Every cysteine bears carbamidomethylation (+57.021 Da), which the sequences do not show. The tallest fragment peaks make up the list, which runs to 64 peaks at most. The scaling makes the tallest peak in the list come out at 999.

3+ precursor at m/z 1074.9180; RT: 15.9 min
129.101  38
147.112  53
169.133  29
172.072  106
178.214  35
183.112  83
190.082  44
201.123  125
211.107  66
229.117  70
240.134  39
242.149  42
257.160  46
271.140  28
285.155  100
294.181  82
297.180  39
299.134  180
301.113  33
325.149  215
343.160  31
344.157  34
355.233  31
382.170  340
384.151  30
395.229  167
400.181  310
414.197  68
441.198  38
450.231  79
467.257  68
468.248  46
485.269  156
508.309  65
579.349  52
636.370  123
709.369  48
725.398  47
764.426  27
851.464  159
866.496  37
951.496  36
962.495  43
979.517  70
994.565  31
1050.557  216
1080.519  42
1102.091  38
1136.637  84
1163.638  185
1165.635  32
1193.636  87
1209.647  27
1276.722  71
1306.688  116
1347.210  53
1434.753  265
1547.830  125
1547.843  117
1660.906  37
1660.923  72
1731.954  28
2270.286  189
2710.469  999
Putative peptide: EVNGIPVEDKRPEEIIQILAQSQGAITFK - very high, 99%
Theoretical neutral mass: 3221.7296 Da
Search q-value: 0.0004
Neutral mass: 3221.732 Da
Residues the ladder does not order: E1-V2, P6-D9, K10-Q17
Ion assignments: 129.101 (y1-H2O), 147.112 (y1), 172.072 (internal NG), 201.123 (a2), 211.107 (b2-H2O), 229.117 (b2), 242.149 (internal IQ), 271.140 (internal VNG), 285.155 (internal NGI), 294.181 (y2), 325.149 (b3-H2O), 343.160 (b3), 344.157 (internal QSQ), 355.233 (internal IIQ), 382.170 (b4-H2O), 395.229 (y3), 400.181 (b4), 441.198 (internal PVED), 508.309 (y4), 579.349 (y5), 636.370 (y6), 764.426 (y7), 851.464 (y8), 962.495 (y9-NH3), 979.517 (y9), 1050.557 (y10), 1163.638 (y11), 1276.722 (y12), 2270.286 (y20), 2710.469 (y24)

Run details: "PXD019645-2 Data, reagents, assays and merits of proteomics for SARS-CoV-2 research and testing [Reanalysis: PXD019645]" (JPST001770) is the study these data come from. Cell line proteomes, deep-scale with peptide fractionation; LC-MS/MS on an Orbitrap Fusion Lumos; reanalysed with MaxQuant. Proteins were cut into peptides with trypsin. The peptides were measured on Orbitrap Fusion Lumos.